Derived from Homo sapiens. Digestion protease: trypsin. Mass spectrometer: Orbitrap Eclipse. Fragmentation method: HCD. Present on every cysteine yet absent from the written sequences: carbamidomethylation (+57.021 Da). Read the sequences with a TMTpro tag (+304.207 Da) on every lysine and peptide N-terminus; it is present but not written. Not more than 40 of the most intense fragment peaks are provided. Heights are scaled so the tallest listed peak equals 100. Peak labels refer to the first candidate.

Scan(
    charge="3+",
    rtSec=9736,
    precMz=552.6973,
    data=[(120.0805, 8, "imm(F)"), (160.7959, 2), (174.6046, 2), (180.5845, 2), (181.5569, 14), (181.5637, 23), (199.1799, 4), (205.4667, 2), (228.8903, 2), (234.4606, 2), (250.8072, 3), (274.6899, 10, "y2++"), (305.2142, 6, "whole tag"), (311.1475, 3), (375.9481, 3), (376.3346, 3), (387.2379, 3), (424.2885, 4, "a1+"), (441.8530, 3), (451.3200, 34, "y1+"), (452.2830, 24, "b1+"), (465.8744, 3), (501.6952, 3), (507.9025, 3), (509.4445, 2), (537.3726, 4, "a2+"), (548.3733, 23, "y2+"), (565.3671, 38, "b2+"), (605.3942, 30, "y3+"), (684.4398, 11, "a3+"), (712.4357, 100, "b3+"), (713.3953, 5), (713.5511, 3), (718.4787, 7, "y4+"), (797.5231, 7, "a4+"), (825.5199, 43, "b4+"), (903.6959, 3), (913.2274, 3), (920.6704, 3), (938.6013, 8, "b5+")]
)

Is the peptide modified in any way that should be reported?
The answer is no.

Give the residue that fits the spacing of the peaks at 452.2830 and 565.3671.
Gap: 113.0841 | Match: leucine or isoleucine (L/I) | Residue mass: 113.0841

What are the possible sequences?
FLFILLGPK
Reliability: 99%
Competing matches: none

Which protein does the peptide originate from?
Electrogenic sodium bicarbonate cotransporter 1 (SLC4A4, Q9Y6R1), residues 323 to 331.

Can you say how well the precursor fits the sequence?
Calculated m/z 552.6963 implies an error of +1.8 ppm.

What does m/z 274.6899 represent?
The peak at m/z 274.6899 is assigned to y2++, which represents the last 2 residues (PK), charge 2+.